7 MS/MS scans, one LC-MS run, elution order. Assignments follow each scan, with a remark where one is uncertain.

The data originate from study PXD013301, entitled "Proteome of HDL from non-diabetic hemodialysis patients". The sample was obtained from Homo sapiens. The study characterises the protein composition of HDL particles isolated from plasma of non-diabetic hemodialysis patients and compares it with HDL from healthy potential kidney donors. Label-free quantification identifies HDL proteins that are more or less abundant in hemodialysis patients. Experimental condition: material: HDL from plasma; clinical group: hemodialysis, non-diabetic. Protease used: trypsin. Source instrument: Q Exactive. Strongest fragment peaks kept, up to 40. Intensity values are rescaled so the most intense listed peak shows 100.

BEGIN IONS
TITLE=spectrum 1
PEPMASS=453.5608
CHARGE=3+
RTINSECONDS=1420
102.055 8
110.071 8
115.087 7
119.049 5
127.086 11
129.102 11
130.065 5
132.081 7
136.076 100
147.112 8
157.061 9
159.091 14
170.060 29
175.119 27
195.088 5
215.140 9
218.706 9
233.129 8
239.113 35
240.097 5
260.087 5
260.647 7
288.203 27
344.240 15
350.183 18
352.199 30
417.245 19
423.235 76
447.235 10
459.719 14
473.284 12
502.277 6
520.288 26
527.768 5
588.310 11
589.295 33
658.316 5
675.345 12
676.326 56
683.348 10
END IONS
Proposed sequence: THLAPYSD[Carbamidomethyl]ELR (confidence 70%) or none of these (confidence 30%)
Ion assignments: y1 +R at 175.119; y2 +L at 288.203; y3 +E at 417.245; y4 +D[Carbamidomethyl] at 589.295; y5 +S at 676.326; b2 +TH at 239.113; b3 +L at 352.199; b4 +A at 423.235; b5 +P at 520.288; b5(2+) at 260.647; b6 +Y at 683.348; y5-H2O at 658.316; y7-H2O(2+) at 459.719; b5-H2O at 502.277; int(SD[Carbamidomethyl]) at 260.087; imm(E) at 102.055; imm(H) at 110.071; imm(Y) at 136.076

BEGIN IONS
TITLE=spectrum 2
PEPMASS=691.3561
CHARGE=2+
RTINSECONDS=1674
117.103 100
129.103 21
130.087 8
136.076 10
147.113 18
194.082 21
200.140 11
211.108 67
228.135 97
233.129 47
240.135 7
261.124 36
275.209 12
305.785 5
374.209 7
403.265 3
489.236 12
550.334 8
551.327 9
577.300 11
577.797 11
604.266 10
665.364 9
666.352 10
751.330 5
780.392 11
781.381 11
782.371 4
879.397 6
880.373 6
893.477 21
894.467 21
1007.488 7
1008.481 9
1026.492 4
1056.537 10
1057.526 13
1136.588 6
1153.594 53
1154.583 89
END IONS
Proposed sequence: VQPYLDDFQ[Deamidated]KK (confidence 85%) or none of these (confidence 15%)
Modified residues: deamidation on Q9
Calculated mass: 1380.6925 Da
Protein match: Apolipoprotein A-I (APOA1, P02647)
Organism: Homo sapiens
Residues whose order the peaks leave open: V1-Q2, F8-Q9
Ion assignments: y1 +K at 147.113; y2 +K at 275.209; y4 +FQ[Deamidated] at 551.327; y5 +D at 666.352; y6 +D at 781.381; y7 +L at 894.467; y8 +Y at 1057.526; y9 +P at 1154.583; y9(2+) at 577.797; b2 +VQ at 228.135; y1-H2O at 129.103; y1-NH3 at 130.087; y9-H2O at 1136.588; b2-NH3 at 211.108; a2 at 200.140; int(PY-CO) at 233.129; int(PY) at 261.124; int(PYL) at 374.209; int(PYLD) at 489.236; int(PYLDD) at 604.266; imm(Y) at 136.076

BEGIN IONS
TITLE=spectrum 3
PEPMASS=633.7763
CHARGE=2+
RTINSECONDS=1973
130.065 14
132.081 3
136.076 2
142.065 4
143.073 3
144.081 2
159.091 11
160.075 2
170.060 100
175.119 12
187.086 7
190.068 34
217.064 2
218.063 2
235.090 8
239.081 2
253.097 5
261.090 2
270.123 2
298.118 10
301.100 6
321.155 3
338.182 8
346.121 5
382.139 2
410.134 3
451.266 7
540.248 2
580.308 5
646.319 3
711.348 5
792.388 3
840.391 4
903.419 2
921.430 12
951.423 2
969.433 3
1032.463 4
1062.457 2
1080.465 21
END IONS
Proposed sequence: WQ[Ammonia-loss]EEMELYR (confidence 75%) or none of these (confidence 25%)
Ion assignments: y1 +R at 175.119; y2 +Y at 338.182; y3 +L at 451.266; y4 +E at 580.308; y5 +M at 711.348; y6 +E at 840.391; y7 +E at 969.433; y8 +Q[Ammonia-loss] at 1080.465; b2 +WQ[Ammonia-loss] at 298.118; y2-NH3 at 321.155; y7-H2O at 951.423; y8-H2O at 1062.457; b3-NH3 at 410.134; a2 at 270.123; imm(Y) at 136.076; imm(W) at 159.091

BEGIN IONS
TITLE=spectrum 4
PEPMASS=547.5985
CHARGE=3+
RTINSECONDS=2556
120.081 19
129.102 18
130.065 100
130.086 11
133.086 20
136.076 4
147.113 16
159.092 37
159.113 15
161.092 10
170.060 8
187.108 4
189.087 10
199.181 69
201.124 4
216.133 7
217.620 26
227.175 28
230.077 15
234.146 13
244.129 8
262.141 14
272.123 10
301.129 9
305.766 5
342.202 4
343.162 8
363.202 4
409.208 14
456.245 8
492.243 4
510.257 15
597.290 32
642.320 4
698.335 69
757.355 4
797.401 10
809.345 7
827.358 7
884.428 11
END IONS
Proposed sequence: LLDNWDSVTSTFS[Formyl]K (confidence 85%) or LLDNWDSVTST[Formyl]FSK (confidence 5%)
Localization is not certain.
Modified residues: formylation on S13
Calculated mass: 1639.7730 Da
Protein match: Apolipoprotein A-I (APOA1, P02647)
Organism: Homo sapiens
Residues whose order the peaks leave open: none
Ion assignments for the leading candidate: y1 +K at 147.113; y2 +S[Formyl] at 262.141; y3 +F at 409.208; y4 +T at 510.257; y5 +S at 597.290; y6 +T at 698.335; y7 +V at 797.401; y8 +S at 884.428; b2 +LL at 227.175; b3 +D at 342.202; b4 +N at 456.245; b5 +W at 642.320; b6 +D at 757.355; y1-H2O at 129.102; y1-NH3 at 130.086; y2-H2O at 244.129; y4-H2O at 492.243; b7-NH3 at 827.358; a2 at 199.181; int(SV-CO) at 159.113; int(TS-CO) at 161.092; int(SV) at 187.108; int(TS) at 189.087; int(VT) at 201.124; int(DN) at 230.077; int(NW) at 301.129; int(LDN) at 343.162; imm(F) at 120.081; imm(W) at 159.092

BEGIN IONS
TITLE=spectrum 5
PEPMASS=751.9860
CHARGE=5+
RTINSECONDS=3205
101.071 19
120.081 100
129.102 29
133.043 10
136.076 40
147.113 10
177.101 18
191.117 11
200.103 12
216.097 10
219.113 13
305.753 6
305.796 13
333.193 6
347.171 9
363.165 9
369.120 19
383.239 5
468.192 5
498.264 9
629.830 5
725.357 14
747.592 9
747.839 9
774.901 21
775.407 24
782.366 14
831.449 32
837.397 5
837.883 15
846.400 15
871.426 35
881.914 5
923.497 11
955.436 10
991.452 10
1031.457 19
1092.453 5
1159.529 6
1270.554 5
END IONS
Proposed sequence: FK[Carboxymethyl]DLGEENFKALVLIAFAQYLQQC[Carbamidomethyl]PFEDHVK (confidence 25%) or FKDLGEENFK[Carboxymethyl]ALVLIAFAQYLQQC[Carbamidomethyl]PFEDHVK (confidence 10%) or none of these (confidence 65%)
Localization is not certain.
Ion assignments for the leading candidate: y1 +K at 147.113; y3 +HV at 383.239; y4 +D at 498.264; y7 +PFE at 871.426; y8 +C[Carbamidomethyl] at 1031.457; y9 +Q at 1159.529; y12(2+) +YLQ at 782.366; y13(2+) +Q at 846.400; y14(2+) +A at 881.914; y15(2+) +F at 955.436; b8 at 991.452; b13(2+) at 775.407; y1-H2O at 129.102; y10-NH3 at 1270.554; y13-H2O(2+) at 837.397; y13-NH3(2+) at 837.883; b3-H2O(2+) at 216.097; int(AF-CO) at 191.117; int(AQ) at 200.103; int(AF) at 219.113; int(FAQ) at 347.171; int(AQY) at 363.165; imm(Q) at 101.071; imm(F) at 120.081; imm(C(cam)) at 133.043; imm(Y) at 136.076

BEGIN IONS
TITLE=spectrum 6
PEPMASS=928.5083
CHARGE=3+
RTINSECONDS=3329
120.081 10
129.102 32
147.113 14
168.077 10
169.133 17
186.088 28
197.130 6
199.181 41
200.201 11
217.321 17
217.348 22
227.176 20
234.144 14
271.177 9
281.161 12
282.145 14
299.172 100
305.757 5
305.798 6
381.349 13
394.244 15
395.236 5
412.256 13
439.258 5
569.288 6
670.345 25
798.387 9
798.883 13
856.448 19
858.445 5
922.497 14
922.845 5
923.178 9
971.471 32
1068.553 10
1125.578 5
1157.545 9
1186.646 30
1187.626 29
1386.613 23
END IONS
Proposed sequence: QGLLPVLESFKVSFLSALEEYTK[Carbamidomethyl]K (confidence 10%) or QGLLPVLESFKVSFLSALEE[Carbamidomethyl]YTKK (confidence 10%) or QGLLPVLESFKVSFLSALE[Carbamidomethyl]EYTKK (confidence 10%) or QGLLPVLESFK[Carbamidomethyl]VSFLSALEEYTKK (confidence 5%) or none of these (confidence 65%)
Localization is not certain.
Ion assignments for the leading candidate: y1 +K at 147.113; y9 at 1125.578; y20(2+) at 1186.646; b2 +QG at 186.088; b3 +L at 299.172; b4 +L at 412.256; y1-H2O at 129.102; b2-H2O at 168.077; b3-H2O at 281.161; b3-NH3 at 282.145; b4-H2O at 394.244; a3 at 271.177; precursor-NH3(3+) at 922.845; int(PV-CO) at 169.133; int(PV) at 197.130; int(LL-CO) at 199.181; int(LL) at 227.176; int(PVLE) at 439.258; imm(F) at 120.081; precursor-NH3(3+) isotope at 923.178

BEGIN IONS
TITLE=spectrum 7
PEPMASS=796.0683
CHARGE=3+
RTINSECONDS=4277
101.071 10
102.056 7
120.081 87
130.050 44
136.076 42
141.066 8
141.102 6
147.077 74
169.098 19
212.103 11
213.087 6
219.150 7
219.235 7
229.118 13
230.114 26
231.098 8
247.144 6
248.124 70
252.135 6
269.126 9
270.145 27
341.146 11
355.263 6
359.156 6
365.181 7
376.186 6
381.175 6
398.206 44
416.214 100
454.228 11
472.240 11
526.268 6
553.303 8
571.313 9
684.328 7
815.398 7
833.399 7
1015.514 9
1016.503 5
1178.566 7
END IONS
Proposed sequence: AGTELVN[Deamidated]FLSYFVELGTQPATQ (confidence 85%) or none of these (confidence 15%)
Modified residues: deamidation on N7
Calculated mass: 2385.1740 Da
Protein match: Apolipoprotein A-II (APOA2, P02652)
Organism: Homo sapiens
Residues whose order the peaks leave open: A1-T3, N7-F8, L9-Q18, P19-A20
Ion assignments: y1 +Q at 147.077; y2 +T at 248.124; y4 +PA at 416.214; b3 +AGT at 230.114; b4 +E at 359.156; b5 +L at 472.240; b6 +V at 571.313; b8 +N[Deamidated]F at 833.399; y1-NH3 at 130.050; y2-NH3 at 231.098; y4-H2O at 398.206; y5-H2O at 526.268; y7-H2O at 684.328; b3-H2O at 212.103; b4-H2O at 341.146; b5-H2O at 454.228; b6-H2O at 553.303; b8-H2O at 815.398; b10-H2O at 1015.514; b10-NH3 at 1016.503; b11-H2O at 1178.566; a2 at 101.071; int(PA-CO) at 141.102; int(PA) at 169.098; int(FV-CO) at 219.150; int(VE) at 229.118; int(FV) at 247.144; int(PAT-H2O) at 252.135; int(PAT) at 270.145; int(N[Deamidated]FL) at 376.186; imm(E) at 102.056; imm(F) at 120.081; imm(Y) at 136.076